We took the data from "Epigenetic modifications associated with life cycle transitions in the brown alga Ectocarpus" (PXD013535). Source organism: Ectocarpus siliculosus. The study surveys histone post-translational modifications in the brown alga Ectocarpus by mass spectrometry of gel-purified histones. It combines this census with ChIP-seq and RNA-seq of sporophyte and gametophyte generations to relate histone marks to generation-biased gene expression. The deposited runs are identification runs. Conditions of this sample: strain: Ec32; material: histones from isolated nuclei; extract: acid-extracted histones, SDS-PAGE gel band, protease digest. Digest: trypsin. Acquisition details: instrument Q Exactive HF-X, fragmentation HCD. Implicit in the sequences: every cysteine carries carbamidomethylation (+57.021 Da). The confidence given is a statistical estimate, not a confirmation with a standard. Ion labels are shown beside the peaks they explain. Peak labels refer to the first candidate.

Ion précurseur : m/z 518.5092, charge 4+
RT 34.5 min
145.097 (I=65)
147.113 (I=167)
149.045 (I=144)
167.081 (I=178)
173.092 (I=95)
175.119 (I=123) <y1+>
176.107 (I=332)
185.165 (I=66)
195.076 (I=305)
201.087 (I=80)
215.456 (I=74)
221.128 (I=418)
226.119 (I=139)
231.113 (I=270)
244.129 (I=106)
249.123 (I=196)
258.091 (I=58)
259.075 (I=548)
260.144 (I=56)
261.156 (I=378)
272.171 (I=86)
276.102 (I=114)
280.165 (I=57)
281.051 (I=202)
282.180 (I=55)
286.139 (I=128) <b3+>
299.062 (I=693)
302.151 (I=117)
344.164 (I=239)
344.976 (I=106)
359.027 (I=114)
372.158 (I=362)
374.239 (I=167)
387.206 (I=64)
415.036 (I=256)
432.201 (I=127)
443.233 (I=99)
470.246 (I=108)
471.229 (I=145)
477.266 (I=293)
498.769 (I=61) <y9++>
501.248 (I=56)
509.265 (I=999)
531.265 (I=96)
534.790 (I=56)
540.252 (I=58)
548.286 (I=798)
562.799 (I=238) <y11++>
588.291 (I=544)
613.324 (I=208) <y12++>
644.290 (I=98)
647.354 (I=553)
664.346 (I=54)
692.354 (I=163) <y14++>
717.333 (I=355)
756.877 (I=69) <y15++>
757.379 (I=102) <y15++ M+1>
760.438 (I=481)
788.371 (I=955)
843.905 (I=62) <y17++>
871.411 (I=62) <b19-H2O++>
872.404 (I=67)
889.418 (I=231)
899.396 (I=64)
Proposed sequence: DGLVSSEGTTGAGRPSLSSHR
Confidence: fairly confident, 90%
Other contenders: none in contention
Modified residues: none | Molecular formula: C83H139N29O33 | Monoisotopic mass: 2070.0090 Da | Backbone bonds with an ion: 8 of 20 | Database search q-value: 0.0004 | Protein: CRAL-TRIO domain-containing protein (Esi_0188_0023, D7FPB8) | Location: 771-791 | Residues the ladder does not order: D1-L3, G8-T9, G11-A12, G13-H20